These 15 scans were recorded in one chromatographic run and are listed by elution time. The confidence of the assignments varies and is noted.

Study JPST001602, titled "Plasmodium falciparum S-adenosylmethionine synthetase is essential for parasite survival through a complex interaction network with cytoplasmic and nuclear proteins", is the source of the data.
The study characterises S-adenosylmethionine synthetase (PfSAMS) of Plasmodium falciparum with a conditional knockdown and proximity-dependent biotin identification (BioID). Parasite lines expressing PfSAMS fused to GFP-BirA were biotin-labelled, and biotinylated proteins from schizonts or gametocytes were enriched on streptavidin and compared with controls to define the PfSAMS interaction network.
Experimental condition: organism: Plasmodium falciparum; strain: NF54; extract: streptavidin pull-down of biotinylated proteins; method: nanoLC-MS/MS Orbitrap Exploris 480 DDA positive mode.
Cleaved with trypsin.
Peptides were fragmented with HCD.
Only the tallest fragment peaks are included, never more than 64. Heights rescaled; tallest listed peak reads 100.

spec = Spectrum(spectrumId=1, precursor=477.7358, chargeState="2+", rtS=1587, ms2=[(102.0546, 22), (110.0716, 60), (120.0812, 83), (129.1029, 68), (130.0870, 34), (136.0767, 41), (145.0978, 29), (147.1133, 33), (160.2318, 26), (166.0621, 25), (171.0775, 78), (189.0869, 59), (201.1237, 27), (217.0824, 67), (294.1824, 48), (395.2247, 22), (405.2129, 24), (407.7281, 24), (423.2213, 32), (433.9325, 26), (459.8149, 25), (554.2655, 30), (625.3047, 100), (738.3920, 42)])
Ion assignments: {"102.05": "Imm-E", "120.08": "Imm-F", "129.10": "y1-H2O", "130.09": "y1-NH3", "147.11": "y1", "189.09": "a2", "217.08": "b2", "294.18": "y2", "405.21": "y3-H2O", "423.22": "y3", "554.27": "y4", "625.30": "y5", "738.39": "y6"}
Peptide matches: {"TDIAMEFK": "almost certain, 99%"}
Matched intensity: 63%

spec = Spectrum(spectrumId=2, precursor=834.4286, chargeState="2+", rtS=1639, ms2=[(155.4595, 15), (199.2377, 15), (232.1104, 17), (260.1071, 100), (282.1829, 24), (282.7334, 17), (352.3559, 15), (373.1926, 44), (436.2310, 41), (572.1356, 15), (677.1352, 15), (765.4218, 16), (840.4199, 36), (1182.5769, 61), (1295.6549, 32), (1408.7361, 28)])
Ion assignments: {"232.11": "a2", "260.11": "b2", "373.19": "b3", "840.42": "y7", "1182.58": "y11", "1295.65": "y12", "1408.74": "y13"}
Peptide matches: {"VC[Carbamidomethyl]ILGDAVHVEEAQK": "highly likely, 90%"}
Matched intensity: 65%

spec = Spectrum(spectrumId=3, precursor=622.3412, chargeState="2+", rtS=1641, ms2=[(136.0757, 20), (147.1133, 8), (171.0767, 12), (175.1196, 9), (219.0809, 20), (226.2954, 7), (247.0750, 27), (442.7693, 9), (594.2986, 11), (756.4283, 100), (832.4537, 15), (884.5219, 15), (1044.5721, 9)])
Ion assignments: {"175.12": "y1", "219.08": "a2", "247.08": "b2", "442.77": "y7(2+)", "756.43": "y6", "884.52": "y7"}
Peptide matches: {"DMIKPIEEIR": "highly likely, 90%"}
Matched intensity: 69%

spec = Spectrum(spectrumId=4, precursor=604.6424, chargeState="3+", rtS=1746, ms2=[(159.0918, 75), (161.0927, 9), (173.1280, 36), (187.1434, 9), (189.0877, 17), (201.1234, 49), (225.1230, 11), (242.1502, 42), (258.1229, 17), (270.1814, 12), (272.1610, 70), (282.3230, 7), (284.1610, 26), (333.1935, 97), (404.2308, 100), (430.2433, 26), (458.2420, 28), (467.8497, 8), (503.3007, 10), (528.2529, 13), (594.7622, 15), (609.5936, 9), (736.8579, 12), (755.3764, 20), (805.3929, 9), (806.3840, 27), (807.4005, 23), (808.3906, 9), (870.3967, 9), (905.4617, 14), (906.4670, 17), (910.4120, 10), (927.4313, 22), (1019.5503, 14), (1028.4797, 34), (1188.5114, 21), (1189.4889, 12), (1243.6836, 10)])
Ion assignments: {"225.12": "b2-NH3", "242.15": "b2", "270.18": "int VGL", "528.25": "y4", "594.76": "y11(2+)", "755.38": "y7", "910.41": "y9-NH3", "927.43": "y9", "1028.48": "y10", "1188.51": "y11"}
Peptide matches: {"IQVGLLC[Carbamidomethyl]TGDGGLSHER": "highly likely, 90%"}
Matched intensity: 21%

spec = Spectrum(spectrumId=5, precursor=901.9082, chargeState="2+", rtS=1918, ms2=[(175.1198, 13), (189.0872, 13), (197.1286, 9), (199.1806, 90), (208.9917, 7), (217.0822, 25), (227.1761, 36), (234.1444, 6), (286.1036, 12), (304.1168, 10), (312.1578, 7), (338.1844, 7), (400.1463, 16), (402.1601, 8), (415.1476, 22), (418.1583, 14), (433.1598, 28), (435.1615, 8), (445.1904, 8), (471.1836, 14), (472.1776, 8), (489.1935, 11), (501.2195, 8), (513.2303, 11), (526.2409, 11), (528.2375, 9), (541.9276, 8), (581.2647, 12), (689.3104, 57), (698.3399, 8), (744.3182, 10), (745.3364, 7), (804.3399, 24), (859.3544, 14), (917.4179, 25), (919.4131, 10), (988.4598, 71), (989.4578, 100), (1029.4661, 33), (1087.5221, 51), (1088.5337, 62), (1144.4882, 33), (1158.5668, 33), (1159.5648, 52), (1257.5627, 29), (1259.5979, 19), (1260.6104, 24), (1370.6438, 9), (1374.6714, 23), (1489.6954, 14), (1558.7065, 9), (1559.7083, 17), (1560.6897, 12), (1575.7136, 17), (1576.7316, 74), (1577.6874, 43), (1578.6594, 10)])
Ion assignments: {"189.09": "a2", "217.08": "b2", "234.14": "y2", "286.10": "b3-H2O", "304.12": "b3", "415.15": "b4-H2O", "433.16": "b4", "528.24": "b5-H2O", "581.26": "y5", "744.32": "y6", "859.35": "y7", "1029.47": "y9", "1144.49": "y10", "1257.56": "y11", "1370.64": "y12"}
Peptide matches: {"TDSEILDGLDYSEMSK": "almost certain, 99%"}
Matched intensity: 20%
Looks chimeric with: IISDNTAVALDYGMYR/2 at m/z 901.45, with y1 175.12, b2 227.18, y2 338.18, y5 689.31, y6 804.34, y7 917.42, y8 988.46, y9 1087.52, y10 1158.57, y14 1575.71

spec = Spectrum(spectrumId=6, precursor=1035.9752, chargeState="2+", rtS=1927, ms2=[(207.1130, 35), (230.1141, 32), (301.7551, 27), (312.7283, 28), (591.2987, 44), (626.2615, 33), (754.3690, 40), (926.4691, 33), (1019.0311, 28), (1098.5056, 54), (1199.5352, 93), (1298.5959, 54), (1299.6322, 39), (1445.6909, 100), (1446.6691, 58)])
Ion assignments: {"207.11": "a2", "591.30": "y5", "626.26": "b5", "754.37": "y6", "1098.51": "y9", "1199.54": "y10", "1445.69": "y12"}
Peptide matches: {"SFNNYFVTNTEYEDSLK": "highly likely, 90%"}
Matched intensity: 57%

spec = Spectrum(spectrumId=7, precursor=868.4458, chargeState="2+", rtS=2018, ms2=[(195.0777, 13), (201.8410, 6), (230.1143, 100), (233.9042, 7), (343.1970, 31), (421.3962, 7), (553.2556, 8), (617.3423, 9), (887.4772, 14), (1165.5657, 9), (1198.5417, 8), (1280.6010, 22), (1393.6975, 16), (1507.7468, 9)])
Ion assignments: {"230.11": "b2", "343.20": "b3", "617.34": "y5", "887.48": "y8", "1165.57": "y10", "1280.60": "y11", "1393.70": "y12"}
Peptide matches: {"TQIIDYDGNVIEDLK": "highly likely, 90%"}
Matched intensity: 78%

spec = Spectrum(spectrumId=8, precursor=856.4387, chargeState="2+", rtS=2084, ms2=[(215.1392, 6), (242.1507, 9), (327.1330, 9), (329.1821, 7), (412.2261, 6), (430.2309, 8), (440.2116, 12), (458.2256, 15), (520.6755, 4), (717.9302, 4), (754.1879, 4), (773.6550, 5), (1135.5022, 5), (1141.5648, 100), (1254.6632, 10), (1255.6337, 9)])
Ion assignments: {"242.15": "b3", "329.18": "b4", "430.23": "a5", "440.21": "b5-H2O", "458.23": "b5", "1141.56": "y9", "1254.66": "y10"}
Peptide matches: {"LGASEIM[Oxidation]HAPRSRDR": "highly likely, 90%"}
Matched intensity: 75%

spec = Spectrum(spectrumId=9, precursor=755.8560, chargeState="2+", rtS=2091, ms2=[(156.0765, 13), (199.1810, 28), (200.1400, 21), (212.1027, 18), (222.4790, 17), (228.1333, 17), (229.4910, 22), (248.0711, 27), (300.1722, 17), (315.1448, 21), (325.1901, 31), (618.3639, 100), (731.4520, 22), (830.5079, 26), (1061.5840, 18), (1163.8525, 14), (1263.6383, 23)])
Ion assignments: {"200.14": "int NL-CO", "212.10": "int PN", "228.13": "int NL", "248.07": "b2", "325.19": "int IPN", "618.36": "y5", "731.45": "y6", "830.51": "y7", "1061.58": "y9", "1263.64": "y11"}
Peptide matches: {"SC[Carbamidomethyl]SDC[Carbamidomethyl]AVIPNLFK": "highly likely, 90%"}
Matched intensity: 70%

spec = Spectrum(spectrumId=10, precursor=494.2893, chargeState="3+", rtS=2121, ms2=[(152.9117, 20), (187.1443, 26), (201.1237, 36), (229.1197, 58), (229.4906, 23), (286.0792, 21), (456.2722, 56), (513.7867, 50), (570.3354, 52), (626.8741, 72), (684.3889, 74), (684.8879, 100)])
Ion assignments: {"201.12": "a2", "229.12": "b2", "456.27": "y8(2+)", "513.79": "y9(2+)", "570.34": "y10(2+)", "626.87": "y11(2+)", "684.39": "y12(2+)", "684.89": "y12(2+)+i"}
Peptide matches: {"IDILDEALLRPGR": "about even, 45%", "IDLIDEALLRPGR": "about even, 45%"}
Leucine and isoleucine cannot be told apart here.

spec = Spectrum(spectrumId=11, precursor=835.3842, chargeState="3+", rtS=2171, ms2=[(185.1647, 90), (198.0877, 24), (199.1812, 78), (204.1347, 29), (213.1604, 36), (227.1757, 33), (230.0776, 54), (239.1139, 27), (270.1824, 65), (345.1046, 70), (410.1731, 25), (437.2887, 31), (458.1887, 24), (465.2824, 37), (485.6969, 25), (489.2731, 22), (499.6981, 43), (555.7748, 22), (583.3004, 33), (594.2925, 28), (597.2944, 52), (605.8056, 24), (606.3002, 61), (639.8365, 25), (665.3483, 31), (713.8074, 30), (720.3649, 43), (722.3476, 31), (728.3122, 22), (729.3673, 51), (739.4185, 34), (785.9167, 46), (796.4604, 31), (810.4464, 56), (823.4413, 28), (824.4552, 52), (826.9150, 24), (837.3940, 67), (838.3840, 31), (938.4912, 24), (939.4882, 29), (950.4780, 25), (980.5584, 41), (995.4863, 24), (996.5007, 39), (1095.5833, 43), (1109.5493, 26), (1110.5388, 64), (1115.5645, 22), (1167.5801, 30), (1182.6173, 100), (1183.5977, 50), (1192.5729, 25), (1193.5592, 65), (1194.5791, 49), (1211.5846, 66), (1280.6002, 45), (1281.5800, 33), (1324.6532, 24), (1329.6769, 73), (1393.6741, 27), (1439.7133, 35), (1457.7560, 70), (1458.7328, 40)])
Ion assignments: {"204.13": "y2", "499.70": "b8(2+)", "594.29": "y5", "597.29": "y10(2+)", "713.81": "b12(2+)", "837.39": "y7", "950.48": "y8", "1193.56": "y10", "1280.60": "y11", "1393.67": "y12"}
Peptide matches: {"C[Carbamidomethyl]PSC[Carbamidomethyl]ENLHLISDQLGWFQDGK": "highly likely, 90%"}
Matched intensity: 16%

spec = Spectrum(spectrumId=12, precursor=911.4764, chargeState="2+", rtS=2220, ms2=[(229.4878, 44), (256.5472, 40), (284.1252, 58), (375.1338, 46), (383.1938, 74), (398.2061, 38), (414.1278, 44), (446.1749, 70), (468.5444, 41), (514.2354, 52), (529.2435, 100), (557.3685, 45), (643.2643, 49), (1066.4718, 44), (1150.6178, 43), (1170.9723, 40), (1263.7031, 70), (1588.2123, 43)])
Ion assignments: {"375.13": "b3", "446.17": "b4", "557.37": "y5", "1150.62": "y11", "1263.70": "y12"}
Peptide matches: {"MENAILFSGTSNPLLSK": "highly likely, 90%"}
Matched intensity: 29%

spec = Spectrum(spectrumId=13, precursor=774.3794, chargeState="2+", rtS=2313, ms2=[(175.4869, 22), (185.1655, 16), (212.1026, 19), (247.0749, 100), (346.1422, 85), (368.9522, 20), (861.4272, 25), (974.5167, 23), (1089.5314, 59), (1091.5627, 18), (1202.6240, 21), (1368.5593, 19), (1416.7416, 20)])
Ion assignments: {"247.07": "b2", "346.14": "b3", "861.43": "y7", "974.52": "y8", "1089.53": "y9", "1202.62": "y10"}
Peptide matches: {"MDVIDLEDEIIDK": "highly likely, 90%"}
Matched intensity: 70%

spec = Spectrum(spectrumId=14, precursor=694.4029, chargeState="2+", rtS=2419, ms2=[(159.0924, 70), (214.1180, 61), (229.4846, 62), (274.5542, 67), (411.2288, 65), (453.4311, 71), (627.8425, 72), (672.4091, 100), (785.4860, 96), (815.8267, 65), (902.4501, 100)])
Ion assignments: {"214.12": "b2", "672.41": "y6", "785.49": "y7"}
Peptide matches: {"VNFEIILIPSSR": "highly likely, 90%"}
Matched intensity: 31%

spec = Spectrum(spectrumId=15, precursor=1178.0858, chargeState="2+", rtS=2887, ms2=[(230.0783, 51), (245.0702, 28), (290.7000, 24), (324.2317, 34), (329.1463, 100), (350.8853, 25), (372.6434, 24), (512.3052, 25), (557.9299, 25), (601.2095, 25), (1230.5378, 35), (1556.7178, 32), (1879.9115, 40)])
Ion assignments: {"230.08": "b2", "329.15": "b3", "1556.72": "y13", "1879.91": "y16"}
Peptide matches: {"NDVFPLLVDIFQTDNDFNTK": "about even, 60%", "another sequence or form": "about even, 40%"}